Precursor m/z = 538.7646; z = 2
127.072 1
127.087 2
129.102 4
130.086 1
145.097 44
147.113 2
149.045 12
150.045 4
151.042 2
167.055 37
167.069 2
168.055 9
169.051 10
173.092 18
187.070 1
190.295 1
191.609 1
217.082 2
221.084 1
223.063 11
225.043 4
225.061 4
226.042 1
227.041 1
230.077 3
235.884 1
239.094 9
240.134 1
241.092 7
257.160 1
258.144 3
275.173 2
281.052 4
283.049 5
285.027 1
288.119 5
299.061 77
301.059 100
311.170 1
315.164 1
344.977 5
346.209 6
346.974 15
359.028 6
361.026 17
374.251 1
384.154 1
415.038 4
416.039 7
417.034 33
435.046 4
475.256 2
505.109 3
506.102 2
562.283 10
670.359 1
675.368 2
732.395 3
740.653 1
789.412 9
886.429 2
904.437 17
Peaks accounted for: 147.113 is y1 +K, 275.173 is y2 +Q, 346.209 is y3 +A, 475.256 is y4 +E, 562.283 is y5 +S, 675.368 is y6 +L, 732.395 is y7 +G, 789.412 is y8 +G, 904.437 is y9 +D, 173.092 is b2 +TA, 288.119 is b3 +D, 129.102 is y1-H2O, 130.086 is y1-NH3, 257.160 is y2-H2O, 258.144 is y2-NH3, 886.429 is y9-H2O, 384.154 is b5-H2O, 145.097 is a2, 230.077 is internal-DGG, 315.164 is internal-GGLS
Best candidate: TADGGLSEAQK
Assignment confidence: secure
Next best: none in contention
PTMs: none
Precursor error: +0.1 ppm
Explained intensity: 25%
Bonds covered: 9 of 10
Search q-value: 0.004
From protein: Heme transporter CcmC (BIY37_13105, A0A1V6LWN1)
Observed mass: 1075.515 Da

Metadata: Species in the dataset: Candidatus Kuenenia stuttgartensis and Candidatus Brocadia sapporoensis. Experimental condition: material: enrichment culture biomass. Proteolysis was carried out with trypsin. Tandem mass spectra were obtained on Q Exactive by means of HCD fragmentation.